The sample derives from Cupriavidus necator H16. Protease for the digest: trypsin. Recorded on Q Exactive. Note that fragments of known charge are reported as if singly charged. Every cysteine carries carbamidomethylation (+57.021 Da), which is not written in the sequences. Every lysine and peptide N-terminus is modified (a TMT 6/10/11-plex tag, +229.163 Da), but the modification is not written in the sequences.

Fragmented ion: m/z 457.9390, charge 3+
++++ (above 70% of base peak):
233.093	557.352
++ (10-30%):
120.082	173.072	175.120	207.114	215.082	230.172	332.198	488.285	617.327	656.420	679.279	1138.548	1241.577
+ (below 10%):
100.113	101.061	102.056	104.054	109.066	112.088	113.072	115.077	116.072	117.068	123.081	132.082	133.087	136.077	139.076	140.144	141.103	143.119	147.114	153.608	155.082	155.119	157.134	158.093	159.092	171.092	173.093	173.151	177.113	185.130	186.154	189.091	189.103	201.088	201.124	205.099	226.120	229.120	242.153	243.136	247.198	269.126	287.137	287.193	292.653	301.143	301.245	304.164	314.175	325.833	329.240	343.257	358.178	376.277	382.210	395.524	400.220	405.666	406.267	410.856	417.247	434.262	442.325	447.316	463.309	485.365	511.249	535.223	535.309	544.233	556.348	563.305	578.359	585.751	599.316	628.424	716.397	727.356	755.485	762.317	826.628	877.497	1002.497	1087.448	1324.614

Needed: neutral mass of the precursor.
Taking the proton mass 1.00728 off the m/z and then multiplying by 3 gives 1370.795 Da.

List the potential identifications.
VLDVVEALER
Confidence: secure

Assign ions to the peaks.
557.352 b3, 656.420 b4, 617.327 y5, 175.120 y1, 230.172 tag ion, 488.285 y4, 102.056 imm. E, 329.240 b1, 442.325 b2, 599.316 y5-H2O, 417.247 y3, 304.164 y2, 301.245 a1, 716.397 y6, 158.093 y1-NH3, 287.137 y2-NH3, 628.424 a4, 755.485 b5, 314.175 int(DVV), 400.220 y3-NH3, 112.088 imm. R-NH3

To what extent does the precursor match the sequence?
Error -1.5 ppm vs. calculated m/z 457.9397.

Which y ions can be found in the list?
y1, y2, y3, y4, y5 and y6.